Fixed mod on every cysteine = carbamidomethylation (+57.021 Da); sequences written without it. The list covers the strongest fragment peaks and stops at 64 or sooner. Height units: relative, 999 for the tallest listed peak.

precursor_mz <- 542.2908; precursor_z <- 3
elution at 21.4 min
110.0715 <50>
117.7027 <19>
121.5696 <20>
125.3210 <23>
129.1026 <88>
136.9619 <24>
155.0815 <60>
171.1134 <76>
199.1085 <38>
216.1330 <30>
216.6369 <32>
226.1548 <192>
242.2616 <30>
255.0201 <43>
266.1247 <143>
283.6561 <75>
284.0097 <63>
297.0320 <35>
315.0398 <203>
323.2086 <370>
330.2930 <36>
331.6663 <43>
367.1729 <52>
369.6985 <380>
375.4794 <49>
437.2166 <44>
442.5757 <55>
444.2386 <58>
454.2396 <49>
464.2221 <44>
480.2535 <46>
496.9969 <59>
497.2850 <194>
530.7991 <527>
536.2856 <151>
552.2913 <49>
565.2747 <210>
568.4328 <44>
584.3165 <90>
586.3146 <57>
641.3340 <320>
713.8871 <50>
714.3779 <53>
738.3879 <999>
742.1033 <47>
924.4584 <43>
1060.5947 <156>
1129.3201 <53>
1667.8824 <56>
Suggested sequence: TPTHQPPKPGSPGRPA
Estimated confidence: 0.99
Other candidates: none in contention
Modifications: none
Elemental formula: C71H113N23O21
Cleavages seen: 9 of 15
Organism: Homo sapiens
Order not fixed by the main ion series: T1-P2, P7-K8, P12-A16
Explained peaks: {"110.0715": "H immonium", "155.0815": "internal PG", "171.1134": "a2+", "199.1085": "b2+", "226.1548": "internal PK", "266.1247": "internal HQ", "283.6561": "y6-H2O++", "323.2086": "internal PPK", "331.6663": "b6++", "367.1729": "internal THQ", "369.6985": "y8++", "437.2166": "b4+", "442.5757": "y13+++", "444.2386": "b8++", "480.2535": "y5-NH3+", "497.2850": "y5+", "530.7991": "y11++", "536.2856": "prec-H2O+++", "552.2913": "internal PGSPGR", "565.2747": "b5+", "584.3165": "y6+", "586.3146": "y12-NH3++", "641.3340": "y7+", "713.8871": "y14++", "738.3879": "y8+", "1060.5947": "y11+"}

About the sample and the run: The sample was prepared from Homo sapiens. Fragmentation was carried out by HCD.